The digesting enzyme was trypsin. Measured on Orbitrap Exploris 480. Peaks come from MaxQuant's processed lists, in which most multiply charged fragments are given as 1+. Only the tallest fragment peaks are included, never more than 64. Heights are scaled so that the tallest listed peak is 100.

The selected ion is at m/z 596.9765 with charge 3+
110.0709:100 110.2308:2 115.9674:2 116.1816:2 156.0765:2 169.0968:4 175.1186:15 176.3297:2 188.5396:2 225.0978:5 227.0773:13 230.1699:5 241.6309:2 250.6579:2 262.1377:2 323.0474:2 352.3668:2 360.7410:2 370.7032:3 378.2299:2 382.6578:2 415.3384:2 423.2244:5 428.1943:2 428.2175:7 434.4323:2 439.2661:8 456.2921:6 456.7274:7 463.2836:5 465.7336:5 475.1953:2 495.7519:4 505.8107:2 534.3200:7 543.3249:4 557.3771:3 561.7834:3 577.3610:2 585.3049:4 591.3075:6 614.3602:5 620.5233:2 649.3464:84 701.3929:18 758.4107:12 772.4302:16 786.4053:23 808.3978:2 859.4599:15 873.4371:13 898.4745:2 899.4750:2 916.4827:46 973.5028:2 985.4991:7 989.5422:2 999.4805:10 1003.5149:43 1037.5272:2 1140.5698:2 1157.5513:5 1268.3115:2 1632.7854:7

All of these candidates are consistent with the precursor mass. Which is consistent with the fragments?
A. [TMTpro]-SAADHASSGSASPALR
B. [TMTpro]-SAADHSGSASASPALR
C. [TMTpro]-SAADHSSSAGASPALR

B; [TMTpro]-SAADHSGSASASPALR. The matched b and y ions number 13 for A, 16 for B and 12 for C.

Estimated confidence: 99%
What each peak is: 110.0709: immonium H; 169.0968: internal PA; 175.1186: y1; 225.0978: internal HS; 428.2175: b6-H2O^2; 439.2661: y4-NH3; 456.2921: y4; 456.7274: b7-H2O^2; 463.2836: b2; 465.7336: b7^2; 534.3200: b3; 543.3249: y5; 561.7834: y12-H2O^2; 614.3602: y6; 649.3464: b4; 701.3929: y7; 758.4107: a5; 772.4302: y8; 786.4053: b5; 859.4599: y9; 873.4371: b6; 898.4745: y10-H2O; 899.4750: y10-H2O 13C; 916.4827: y10; 985.4991: y11-H2O; 999.4805: b8-H2O; 1003.5149: y11; 1140.5698: y12; 1157.5513: b10-H2O